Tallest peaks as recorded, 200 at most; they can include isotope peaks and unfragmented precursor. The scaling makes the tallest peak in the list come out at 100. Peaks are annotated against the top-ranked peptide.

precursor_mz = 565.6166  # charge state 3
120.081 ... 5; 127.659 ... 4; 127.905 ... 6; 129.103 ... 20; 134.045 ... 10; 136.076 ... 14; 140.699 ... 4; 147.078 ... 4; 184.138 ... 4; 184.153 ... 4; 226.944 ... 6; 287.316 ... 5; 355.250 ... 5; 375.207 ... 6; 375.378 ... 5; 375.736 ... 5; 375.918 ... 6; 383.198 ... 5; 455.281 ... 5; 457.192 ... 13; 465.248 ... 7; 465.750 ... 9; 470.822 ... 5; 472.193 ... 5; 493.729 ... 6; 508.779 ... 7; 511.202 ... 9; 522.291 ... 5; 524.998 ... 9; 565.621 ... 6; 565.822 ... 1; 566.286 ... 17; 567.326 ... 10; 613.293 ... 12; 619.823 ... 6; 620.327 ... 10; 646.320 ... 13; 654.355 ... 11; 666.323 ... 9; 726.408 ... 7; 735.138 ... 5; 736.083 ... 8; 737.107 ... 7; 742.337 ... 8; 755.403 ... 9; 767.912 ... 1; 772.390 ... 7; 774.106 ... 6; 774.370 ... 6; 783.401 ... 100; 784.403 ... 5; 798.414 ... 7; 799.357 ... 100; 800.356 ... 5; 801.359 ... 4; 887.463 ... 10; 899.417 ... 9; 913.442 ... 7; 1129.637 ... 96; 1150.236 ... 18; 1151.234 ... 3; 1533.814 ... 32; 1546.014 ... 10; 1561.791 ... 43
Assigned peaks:
134.05 → y_1 +D
457.19 → y_4 +PPE
613.29 → y_5 +R
742.34 → y_6 +E
799.36 → y_7 +G
355.25 → b_3 +VVR
567.33 → b_5 +PD
654.36 → b_6 +S
783.40 → b_7 +E
619.82 → b_11(2+)
1561.79 → b_14 +PPE
383.20 → b_7-18(2+)
772.39 → b_14-18(2+)
755.40 → a_7
784.40 → b_7+i
800.36 → y_7+i
801.36 → y_7+2i
Proposed peptides: {"VVRPDSELGERPPED": 0.99}
Mods: none
Molecular formula: C71H115N21O27
Calculated mass: 1693.8271 Da
Error: +0.5 ppm
Share of listed intensity explained: 44%
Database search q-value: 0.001
Observed mass: 1693.828 Da

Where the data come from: The sample is from Homo sapiens. Sample conditions: strain: SU-DIPG35; material: cultured cells; health: diffuse intrinsic pontine glioma; medium: tumor stem medium; extract: HLA-A2 peptide pull-down (BB7.2); method: Q Exactive Plus, nanoLC-MS/MS DDA. Take into account that no protease digestion was applied to these peptides.